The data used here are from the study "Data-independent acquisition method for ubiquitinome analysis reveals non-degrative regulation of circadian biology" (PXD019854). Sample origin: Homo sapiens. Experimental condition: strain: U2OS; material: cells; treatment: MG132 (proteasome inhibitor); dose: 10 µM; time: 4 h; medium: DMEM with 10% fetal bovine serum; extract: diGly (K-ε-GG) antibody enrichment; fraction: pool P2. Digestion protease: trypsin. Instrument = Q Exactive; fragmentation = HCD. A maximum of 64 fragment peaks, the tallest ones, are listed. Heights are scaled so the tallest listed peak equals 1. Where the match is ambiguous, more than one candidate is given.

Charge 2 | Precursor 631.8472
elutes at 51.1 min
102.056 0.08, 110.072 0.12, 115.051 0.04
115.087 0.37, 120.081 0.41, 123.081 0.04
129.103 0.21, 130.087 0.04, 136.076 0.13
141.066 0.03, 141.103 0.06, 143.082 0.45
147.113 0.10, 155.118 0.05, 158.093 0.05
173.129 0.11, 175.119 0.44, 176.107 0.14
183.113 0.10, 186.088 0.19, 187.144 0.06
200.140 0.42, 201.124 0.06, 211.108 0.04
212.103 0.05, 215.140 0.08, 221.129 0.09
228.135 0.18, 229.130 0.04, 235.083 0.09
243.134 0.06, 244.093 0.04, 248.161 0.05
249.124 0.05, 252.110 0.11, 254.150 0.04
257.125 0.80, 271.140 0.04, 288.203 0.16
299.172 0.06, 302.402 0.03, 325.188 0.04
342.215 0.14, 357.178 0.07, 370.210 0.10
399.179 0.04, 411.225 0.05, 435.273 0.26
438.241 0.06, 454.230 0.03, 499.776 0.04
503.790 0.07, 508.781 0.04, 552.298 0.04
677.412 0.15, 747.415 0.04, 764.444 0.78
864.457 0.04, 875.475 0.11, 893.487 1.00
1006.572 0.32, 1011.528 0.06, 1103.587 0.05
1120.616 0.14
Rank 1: AANLESK(gg)FLR, 99%
Error: +1.6 ppm | Explained intensity: 76% | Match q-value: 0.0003 | Source protein: Nucleosome assembly protein 1-like 2 (NAP1L2, Q9ULW6) | Position in protein: 122-131 | Stretches of unproven order: none
Explained peaks:
* 102.056 = E immonium
* 115.087 = a2
* 120.081 = F immonium
* 143.082 = b2
* 158.093 = y1-NH3
* 175.119 = y1
* 186.088 = internal AN
* 200.140 = internal NL-CO
* 215.140 = internal LE-CO
* 228.135 = internal NL
* 229.130 = a3
* 243.134 = internal LE
* 257.125 = b3
* 288.203 = y2
* 299.172 = internal ANL
* 342.215 = a4
* 357.178 = internal NLE
* 370.210 = b4
* 435.273 = y3
* 438.241 = y6-H2O^2
* 503.790 = y7^2
* 552.298 = y8-NH3^2
* 677.412 = y4
* 747.415 = y5-NH3
* 764.444 = y5
* 875.475 = y6-H2O
* 893.487 = y6
* 1006.572 = y7
* 1103.587 = y8-NH3
* 1120.616 = y8